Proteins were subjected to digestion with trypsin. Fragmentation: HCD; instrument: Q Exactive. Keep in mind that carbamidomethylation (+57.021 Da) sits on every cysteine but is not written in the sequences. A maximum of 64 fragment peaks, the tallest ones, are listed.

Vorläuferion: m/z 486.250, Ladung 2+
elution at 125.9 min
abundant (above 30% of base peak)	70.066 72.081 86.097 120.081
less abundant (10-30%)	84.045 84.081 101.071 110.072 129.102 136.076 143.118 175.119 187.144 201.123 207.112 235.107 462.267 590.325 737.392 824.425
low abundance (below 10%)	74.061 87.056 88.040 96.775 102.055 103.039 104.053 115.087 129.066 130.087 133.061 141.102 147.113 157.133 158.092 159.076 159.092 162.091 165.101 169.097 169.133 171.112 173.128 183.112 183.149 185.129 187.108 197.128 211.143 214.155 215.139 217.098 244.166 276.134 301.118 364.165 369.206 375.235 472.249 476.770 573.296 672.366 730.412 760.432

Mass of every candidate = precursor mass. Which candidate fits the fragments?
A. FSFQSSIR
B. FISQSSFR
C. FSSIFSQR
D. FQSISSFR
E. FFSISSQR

Best fit: A

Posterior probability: 0.99
Assignments: immonium Q-NH3 = 84.045; immonium L/I = 86.097; immonium Q = 101.071; immonium F = 120.081; y1-NH3 = 158.092; int. SI-CO = 173.128; y1 = 175.119; int. SI-H2O = 183.112; int. SI = 201.123; a2 = 207.112; b2-H2O = 217.098; b2 = 235.107; int. FQ = 276.134; b3-H2O = 364.165; y3 = 375.235; y4 = 462.267; y5-NH3 = 573.296; y5 = 590.325; y6 = 737.392; y7 = 824.425